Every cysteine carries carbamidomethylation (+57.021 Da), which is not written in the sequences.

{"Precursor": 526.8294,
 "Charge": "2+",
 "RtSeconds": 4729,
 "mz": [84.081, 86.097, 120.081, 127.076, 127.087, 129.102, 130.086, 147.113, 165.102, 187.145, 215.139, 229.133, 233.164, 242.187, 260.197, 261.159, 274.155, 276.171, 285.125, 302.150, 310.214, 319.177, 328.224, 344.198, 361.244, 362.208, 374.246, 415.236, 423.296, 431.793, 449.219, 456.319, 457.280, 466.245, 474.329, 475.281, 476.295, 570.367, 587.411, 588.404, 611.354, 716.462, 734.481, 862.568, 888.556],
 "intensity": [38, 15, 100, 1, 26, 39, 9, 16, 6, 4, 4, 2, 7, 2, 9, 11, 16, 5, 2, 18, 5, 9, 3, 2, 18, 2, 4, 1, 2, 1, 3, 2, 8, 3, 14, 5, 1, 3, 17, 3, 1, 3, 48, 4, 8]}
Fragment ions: {"y1 +K": 147.113, "y2 +L": 260.197, "y3 +T": 361.244, "y4 +L": 474.329, "y5 +L": 587.411, "y6 +F": 734.481, "b2 +FK(+43.01)": 319.177, "b3 +F": 466.245, "y1-H2O": 129.102, "y1-NH3": 130.086, "y2-H2O": 242.187, "y4-H2O": 456.319, "y7-NH3": 888.556, "b2-NH3": 302.150, "b3-NH3": 449.219, "internal LT-CO": 187.145, "internal LT": 215.139, "internal FL-CO": 233.164, "internal FL": 261.159, "internal LLT-H2O": 310.214, "internal LLT": 328.224, "internal FLL": 374.246, "immonium K-NH3": 84.081, "immonium L/I": 86.097, "immonium F": 120.081}
Suggested sequence: FK(+43.01)FLLTLK
Conf.: 70%
Competing matches: (+43.01)-FKFLLTLK (confidence 20%)
Positional isomers that this scan does not fully resolve.
From protein: Uncharacterized protein (DPMN_026950, A0A9D4RET4)

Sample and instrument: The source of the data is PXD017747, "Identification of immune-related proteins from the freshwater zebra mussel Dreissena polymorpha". Sample from Dreissena polymorpha. Cleaved with trypsin. The experiment used Q Exactive HF as its mass spectrometer.